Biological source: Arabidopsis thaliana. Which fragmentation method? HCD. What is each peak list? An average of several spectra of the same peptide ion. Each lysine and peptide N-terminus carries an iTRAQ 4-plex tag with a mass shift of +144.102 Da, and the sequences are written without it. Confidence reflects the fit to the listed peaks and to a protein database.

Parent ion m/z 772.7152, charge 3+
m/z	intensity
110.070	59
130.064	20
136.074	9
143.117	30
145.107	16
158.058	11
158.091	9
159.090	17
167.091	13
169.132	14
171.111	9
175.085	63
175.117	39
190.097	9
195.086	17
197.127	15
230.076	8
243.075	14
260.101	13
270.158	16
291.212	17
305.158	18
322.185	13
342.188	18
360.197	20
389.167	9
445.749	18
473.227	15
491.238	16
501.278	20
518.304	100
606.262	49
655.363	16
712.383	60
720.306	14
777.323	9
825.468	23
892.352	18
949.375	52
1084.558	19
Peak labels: 175.117 (y1), 322.185 (y2), 518.304 (y4), 655.363 (y5), 712.383 (y6), 825.468 (y7), 1084.558 (y9), 360.197 (b3), 491.238 (b4), 606.262 (b5), 720.306 (b6), 777.323 (b7), 892.352 (b8), 949.375 (b9), 158.091 (y1-NH3), 305.158 (y2-NH3), 501.278 (y4-NH3), 342.188 (b3-H2O), 473.227 (b4-H2O), 143.117 (internal GI-CO), 167.091 (internal GH-CO), 169.132 (internal PV-CO), 171.111 (internal GI), 195.086 (internal GH), 197.127 (internal PV), 230.076 (internal DN), 260.101 (internal GW(+15.99)), 110.070 (imm. H), 159.090 (imm. W), 145.107 (intact tag)
Candidates:
1) AGSMDNGDGIAVGW(+15.99)LGHPVFR [99%]
Modified residues: oxidation on W14
Molecular formula: C99[13C]3H154N29[15N]O30S
Theoretical neutral mass: 2315.1239 Da
Share of listed intensity explained: 80%
Cleavages seen: 14 of 20
Protein: Photosystem II CP47 reaction center protein (psbB, P56777)
Position in protein: 327-347